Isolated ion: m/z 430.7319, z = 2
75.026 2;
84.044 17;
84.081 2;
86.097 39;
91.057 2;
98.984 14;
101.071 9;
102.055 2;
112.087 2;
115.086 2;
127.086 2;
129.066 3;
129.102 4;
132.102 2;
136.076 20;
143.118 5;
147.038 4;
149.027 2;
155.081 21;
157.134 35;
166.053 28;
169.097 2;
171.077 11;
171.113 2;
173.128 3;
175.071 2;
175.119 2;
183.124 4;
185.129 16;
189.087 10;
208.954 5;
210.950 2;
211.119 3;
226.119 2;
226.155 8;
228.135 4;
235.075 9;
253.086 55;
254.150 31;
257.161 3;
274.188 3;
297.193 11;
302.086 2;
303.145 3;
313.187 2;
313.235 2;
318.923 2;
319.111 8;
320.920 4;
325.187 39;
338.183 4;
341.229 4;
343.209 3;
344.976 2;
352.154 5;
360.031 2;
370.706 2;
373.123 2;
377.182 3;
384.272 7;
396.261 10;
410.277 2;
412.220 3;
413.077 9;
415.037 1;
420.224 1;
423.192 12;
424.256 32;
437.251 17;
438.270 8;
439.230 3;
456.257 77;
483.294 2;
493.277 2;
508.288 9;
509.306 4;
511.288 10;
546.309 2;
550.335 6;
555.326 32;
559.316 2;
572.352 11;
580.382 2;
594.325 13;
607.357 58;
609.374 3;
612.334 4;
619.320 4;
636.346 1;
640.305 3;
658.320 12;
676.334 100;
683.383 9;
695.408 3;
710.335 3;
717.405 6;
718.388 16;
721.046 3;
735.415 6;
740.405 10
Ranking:
1. ALPGVAVSM[Oxidation] (prob. 99%)
Precursor error: +2.2 ppm; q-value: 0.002; Taxon: Homo sapiens; Neutral mass: 859.449 Da
Matched peaks: 166.053: y1+ +M[Oxidation] | 253.086: y2+ +S | 352.154: y3+ +V | 423.192: y4+ +A | 676.334: y7+ +PGV | 185.129: b2+ +AL | 438.270: b5+ +PGV | 509.306: b6+ +A | 695.408: b8+ +VS | 102.055: y1-CH4SO+ | 189.087: y2-CH4SO+ | 235.075: y2-H2O+ | 612.334: y7-CH4SO+ | 658.320: y7-H2O+ | 157.134: a2+ | 410.277: a5+ | 228.135: int. GVA | 254.150: int. PGV | 325.187: int. PGVA | 424.256: int. PGVAV | 511.288: int. PGVAVS | 86.097: Imm-L/I

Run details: The origin of the sample is Homo sapiens. Sample conditions: run type: fraction series; strain: SK-N-MC expressing HLA-A*02:01; material: cells; health: Ewing sarcoma; treatment: untreated; extract: HLA class I peptides (bb7.2 immunoprecipitation); fraction: 1. No protease digestion was performed before the peptides were measured. Source instrument: Orbitrap Fusion.